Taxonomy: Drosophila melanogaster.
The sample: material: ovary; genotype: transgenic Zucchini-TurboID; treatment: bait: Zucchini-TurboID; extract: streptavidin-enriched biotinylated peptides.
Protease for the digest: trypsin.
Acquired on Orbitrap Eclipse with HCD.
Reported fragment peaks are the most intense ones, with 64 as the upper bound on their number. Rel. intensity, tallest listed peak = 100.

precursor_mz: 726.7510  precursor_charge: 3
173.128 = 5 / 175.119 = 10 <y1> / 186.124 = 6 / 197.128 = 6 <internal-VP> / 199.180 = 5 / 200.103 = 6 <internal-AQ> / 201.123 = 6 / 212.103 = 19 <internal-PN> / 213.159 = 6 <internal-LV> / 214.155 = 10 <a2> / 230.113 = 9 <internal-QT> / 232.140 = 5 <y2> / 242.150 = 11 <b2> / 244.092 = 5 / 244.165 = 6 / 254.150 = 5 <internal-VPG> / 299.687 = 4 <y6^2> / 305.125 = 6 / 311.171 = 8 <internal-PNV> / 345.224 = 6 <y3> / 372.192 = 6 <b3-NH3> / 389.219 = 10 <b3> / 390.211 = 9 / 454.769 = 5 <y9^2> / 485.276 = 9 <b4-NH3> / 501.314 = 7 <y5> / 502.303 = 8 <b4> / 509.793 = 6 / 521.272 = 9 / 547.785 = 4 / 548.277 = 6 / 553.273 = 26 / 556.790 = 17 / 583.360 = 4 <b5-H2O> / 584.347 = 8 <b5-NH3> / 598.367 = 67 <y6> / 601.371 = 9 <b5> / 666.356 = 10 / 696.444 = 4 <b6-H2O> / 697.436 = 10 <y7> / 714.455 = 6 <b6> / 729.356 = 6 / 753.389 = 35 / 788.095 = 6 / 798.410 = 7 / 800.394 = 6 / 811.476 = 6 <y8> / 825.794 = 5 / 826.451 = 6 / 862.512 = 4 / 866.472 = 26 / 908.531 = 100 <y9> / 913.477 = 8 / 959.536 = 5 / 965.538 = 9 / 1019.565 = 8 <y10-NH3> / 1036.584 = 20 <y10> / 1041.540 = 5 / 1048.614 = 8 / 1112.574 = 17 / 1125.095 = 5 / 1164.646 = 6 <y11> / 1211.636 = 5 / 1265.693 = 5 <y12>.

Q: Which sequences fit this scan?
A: QLFLVLAQTQQPNVPGVLGR 99%